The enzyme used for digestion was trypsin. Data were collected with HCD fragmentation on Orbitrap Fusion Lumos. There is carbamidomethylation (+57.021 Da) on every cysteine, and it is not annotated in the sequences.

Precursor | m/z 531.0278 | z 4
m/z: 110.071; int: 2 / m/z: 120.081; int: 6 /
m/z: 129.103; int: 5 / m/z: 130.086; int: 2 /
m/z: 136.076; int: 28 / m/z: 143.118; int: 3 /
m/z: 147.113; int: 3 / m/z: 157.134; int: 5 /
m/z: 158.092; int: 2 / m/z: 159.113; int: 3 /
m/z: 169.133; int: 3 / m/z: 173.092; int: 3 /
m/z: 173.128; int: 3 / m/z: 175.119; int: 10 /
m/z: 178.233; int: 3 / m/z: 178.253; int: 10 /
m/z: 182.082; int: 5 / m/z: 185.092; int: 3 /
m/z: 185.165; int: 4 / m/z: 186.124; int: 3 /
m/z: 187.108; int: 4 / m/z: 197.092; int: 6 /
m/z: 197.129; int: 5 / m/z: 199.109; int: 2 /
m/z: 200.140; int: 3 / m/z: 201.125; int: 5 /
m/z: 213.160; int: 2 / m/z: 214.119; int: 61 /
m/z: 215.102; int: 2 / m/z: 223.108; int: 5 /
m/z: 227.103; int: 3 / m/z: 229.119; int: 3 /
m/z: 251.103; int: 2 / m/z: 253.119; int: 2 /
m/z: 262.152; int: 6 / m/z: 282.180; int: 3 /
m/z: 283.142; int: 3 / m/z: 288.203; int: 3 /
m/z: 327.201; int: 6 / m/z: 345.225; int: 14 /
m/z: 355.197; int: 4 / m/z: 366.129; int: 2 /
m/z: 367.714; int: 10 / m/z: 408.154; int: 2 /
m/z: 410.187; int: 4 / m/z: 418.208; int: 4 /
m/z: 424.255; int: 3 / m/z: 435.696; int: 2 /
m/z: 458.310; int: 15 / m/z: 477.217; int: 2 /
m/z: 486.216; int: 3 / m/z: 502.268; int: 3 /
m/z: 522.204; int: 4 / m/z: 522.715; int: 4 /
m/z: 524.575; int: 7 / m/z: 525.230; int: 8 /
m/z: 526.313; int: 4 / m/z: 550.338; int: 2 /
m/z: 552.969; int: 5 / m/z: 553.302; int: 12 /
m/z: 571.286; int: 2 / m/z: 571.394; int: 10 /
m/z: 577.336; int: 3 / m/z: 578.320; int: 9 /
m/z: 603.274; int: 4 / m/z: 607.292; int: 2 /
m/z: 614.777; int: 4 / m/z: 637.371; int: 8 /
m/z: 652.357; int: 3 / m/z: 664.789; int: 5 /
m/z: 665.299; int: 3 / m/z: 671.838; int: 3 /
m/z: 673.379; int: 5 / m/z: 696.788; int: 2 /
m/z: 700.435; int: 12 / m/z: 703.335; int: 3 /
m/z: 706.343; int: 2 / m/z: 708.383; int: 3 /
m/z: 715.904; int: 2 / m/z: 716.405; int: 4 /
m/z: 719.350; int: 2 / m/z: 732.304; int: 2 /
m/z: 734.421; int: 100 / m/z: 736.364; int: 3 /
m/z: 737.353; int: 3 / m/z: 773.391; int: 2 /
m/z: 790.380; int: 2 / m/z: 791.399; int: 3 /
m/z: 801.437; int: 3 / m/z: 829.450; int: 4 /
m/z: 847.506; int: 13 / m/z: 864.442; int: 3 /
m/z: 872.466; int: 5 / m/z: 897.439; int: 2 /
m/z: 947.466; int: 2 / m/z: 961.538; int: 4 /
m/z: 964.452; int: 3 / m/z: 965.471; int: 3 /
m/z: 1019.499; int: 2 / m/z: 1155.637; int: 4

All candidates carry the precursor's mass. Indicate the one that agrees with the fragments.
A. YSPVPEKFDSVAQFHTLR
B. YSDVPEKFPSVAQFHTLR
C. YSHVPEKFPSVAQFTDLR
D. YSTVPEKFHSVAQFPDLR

YSDVPEKFPSVAQFHTLR, labeled B. In terms of matched b and y ions, the counts are 7 for A, 12 for B, 4 for C and 3 for D.

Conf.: high
Ion assignments: 175.119 is y(1); 288.203 is y(2); 526.313 is y(4); 673.379 is y(5); 801.437 is y(6); 872.466 is y(7); 1155.637 is y(10); 578.320 is y(10)²⁺; 715.904 is y(12)²⁺; 552.969 is y(14)³⁺; 251.103 is b(2); 366.129 is b(3); 158.092 is y(1)-NH3; 186.124 is y(3)-H2O²⁺; 965.471 is b(17)-NH3²⁺; 223.108 is a(2); 110.071 is immonium H; 120.081 is immonium F; 136.076 is immonium Y